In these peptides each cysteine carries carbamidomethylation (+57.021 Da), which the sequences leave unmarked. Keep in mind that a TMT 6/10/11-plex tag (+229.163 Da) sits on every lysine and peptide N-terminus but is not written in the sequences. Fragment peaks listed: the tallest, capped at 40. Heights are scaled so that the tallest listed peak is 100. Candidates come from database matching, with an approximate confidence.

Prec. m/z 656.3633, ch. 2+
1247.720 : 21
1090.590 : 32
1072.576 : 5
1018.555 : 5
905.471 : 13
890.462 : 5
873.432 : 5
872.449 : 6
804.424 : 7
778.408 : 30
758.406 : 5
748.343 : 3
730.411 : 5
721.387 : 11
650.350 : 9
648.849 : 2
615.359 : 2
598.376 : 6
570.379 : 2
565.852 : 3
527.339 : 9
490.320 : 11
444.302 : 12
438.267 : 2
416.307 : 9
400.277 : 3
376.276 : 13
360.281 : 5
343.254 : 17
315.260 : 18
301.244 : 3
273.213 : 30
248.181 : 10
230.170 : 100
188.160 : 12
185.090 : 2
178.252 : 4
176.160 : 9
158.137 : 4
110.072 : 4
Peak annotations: 230.17 tag ion, 315.26 a1+, 343.25 b1+, 376.28 y1+, 416.31 a2+, 444.30 b2+, 490.32 y2+, 527.34 b3-CH4SO+, 598.38 b4-CH4SO+, 650.35 y3+, 721.39 y4+, 758.41 b5-CH4SO+, 804.42 y5-CH4SO+, 872.45 b6-CH4SO+, 905.47 y6-CH4SO+
Peptide matches:
  LTM(+15.99)ACNK 0.99
Modified residues: oxidation on M3
Molecular formula: C49[13C]8H100N12[15N]2O16S2
Mass error: +2.2 ppm
Cleavages seen: 6 of 6
Protein: Filaggrin-2 (FLG2, Q5D862)
Position in protein: 81-87
Taxon: Homo sapiens
Order taken from the database: none

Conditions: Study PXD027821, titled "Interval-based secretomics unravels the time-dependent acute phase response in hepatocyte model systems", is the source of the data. Origin (species): Homo sapiens. Protease used: trypsin. Which instrument? Q Exactive.